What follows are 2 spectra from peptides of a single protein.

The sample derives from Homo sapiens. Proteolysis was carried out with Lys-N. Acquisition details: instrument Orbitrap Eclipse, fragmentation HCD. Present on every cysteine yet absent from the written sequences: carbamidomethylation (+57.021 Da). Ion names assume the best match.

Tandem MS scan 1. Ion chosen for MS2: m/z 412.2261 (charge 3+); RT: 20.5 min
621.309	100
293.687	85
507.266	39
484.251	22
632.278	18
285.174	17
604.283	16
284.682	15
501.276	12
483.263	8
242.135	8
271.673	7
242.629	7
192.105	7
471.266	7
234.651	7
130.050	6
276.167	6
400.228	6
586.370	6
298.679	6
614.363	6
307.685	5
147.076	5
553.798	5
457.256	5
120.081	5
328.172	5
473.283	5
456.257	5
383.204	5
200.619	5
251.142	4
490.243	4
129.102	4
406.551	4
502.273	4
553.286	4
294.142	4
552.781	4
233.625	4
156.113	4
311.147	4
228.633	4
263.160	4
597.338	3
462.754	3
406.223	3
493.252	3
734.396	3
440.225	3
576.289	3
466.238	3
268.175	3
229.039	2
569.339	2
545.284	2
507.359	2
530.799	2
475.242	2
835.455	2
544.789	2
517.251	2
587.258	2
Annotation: 147.076 -> y1+ +Q; 294.142 -> y2+ +F; 507.266 -> y4+ +GR; 621.309 -> y5+ +N; 734.396 -> y6+ +I; 400.228 -> b3+ +KRD; 200.619 -> b3++; 501.276 -> b4+ +T; 251.142 -> b4++; 614.363 -> b5+ +I; 307.685 -> b5++; 471.266 -> b8++ +NGR; 130.050 -> y1-NH3+; 490.243 -> y4-NH3+; 604.283 -> y5-NH3+; 544.789 -> y9-H2O++; 545.284 -> y9-NH3++; 268.175 -> b2-NH3+; 383.204 -> b3-NH3+; 192.105 -> b3-NH3++; 483.263 -> b4-H2O+; 484.251 -> b4-NH3+; 242.135 -> b4-H2O++; 242.629 -> b4-NH3++; 597.338 -> b5-NH3+; 298.679 -> b5-H2O++; 462.754 -> b8-NH3++; 473.283 -> a4+; 586.370 -> a5+; 406.223 -> prec-H2O+++; 406.551 -> prec-NH3+++; 328.172 -> int. NGR; 475.242 -> int. NGRF; 120.081 -> immonium F
First choice: KRDTINGRFQ, confident

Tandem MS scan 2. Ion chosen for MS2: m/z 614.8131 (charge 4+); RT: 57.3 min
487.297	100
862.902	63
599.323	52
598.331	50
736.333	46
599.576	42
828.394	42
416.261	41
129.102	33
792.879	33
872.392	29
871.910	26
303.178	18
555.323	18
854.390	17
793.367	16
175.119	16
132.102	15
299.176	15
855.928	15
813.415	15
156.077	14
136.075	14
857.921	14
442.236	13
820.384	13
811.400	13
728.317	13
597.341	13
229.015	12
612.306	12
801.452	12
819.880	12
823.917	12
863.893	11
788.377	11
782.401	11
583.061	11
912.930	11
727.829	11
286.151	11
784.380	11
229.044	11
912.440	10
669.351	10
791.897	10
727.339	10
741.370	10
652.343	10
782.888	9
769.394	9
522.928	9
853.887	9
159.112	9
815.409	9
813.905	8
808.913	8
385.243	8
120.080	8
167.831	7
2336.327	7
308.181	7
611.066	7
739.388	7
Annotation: 175.119 -> y1+ +R; 303.178 -> y2+ +Q; 416.261 -> y3+ +L; 487.297 -> y4+ +A; 308.181 -> y5++ +Q; 801.452 -> y7+ +SV; 442.236 -> b4+; 555.323 -> b5+ +L; 736.333 -> b13++; 792.879 -> b14++ +L; 828.394 -> b15++ +A; 871.910 -> b16++ +S; 286.151 -> y2-NH3+; 598.331 -> y5-NH3+; 652.343 -> b6-NH3+; 727.829 -> b13-NH3++; 819.880 -> b15-NH3++; 862.902 -> b16-H2O++; 912.440 -> b17-H2O++; 912.930 -> b17-NH3++; 136.075 -> immonium Y; 820.384 -> b15-NH3++ isotope
First choice: KNQALNTDNYGHDLASVQALQR, confident

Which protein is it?
Spectrin alpha chain, non-erythrocytic 1 (SPTAN1, Q13813).